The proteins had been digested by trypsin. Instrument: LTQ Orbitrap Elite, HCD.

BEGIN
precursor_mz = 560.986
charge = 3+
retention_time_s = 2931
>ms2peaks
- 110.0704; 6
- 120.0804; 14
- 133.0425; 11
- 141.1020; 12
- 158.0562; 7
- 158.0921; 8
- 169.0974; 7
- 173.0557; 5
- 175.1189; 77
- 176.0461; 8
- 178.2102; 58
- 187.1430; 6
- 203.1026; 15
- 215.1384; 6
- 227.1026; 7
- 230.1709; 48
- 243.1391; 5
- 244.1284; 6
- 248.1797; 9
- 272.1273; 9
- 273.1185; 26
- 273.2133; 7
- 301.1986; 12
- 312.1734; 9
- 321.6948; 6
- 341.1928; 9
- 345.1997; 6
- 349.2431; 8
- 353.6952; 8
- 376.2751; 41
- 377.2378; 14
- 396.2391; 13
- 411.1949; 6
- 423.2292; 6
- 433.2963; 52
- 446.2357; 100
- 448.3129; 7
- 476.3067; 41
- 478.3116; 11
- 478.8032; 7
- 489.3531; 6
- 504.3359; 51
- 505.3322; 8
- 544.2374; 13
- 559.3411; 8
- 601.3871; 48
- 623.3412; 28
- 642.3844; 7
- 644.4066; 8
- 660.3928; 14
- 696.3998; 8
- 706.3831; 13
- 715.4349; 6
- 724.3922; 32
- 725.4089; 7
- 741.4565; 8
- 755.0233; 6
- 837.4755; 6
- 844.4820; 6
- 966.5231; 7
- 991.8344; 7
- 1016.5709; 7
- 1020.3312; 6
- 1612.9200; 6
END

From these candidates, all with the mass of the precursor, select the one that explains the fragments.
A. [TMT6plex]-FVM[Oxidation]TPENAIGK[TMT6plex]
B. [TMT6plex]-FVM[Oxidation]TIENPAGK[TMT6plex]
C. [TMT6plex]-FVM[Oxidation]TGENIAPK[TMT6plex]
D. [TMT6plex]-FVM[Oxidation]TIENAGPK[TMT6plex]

B ([TMT6plex]-FVM[Oxidation]TIENPAGK[TMT6plex]).

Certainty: 0.99
Fragment annotation: 120.0804 [Imm-F], 230.1709 [cleaved tag], 301.1986 [y4++], 349.2431 [a1], 376.2751 [y1], 377.2378 [b1], 433.2963 [y2], 448.3129 [a2], 476.3067 [b2], 504.3359 [y3], 559.3411 [b3-CH4SO], 601.3871 [y4], 623.3412 [b3], 660.3928 [b4-CH4SO], 696.3998 [a4], 706.3831 [b4-H2O], 715.4349 [y5], 724.3922 [b4], 837.4755 [b5], 844.4820 [y6], 966.5231 [b6]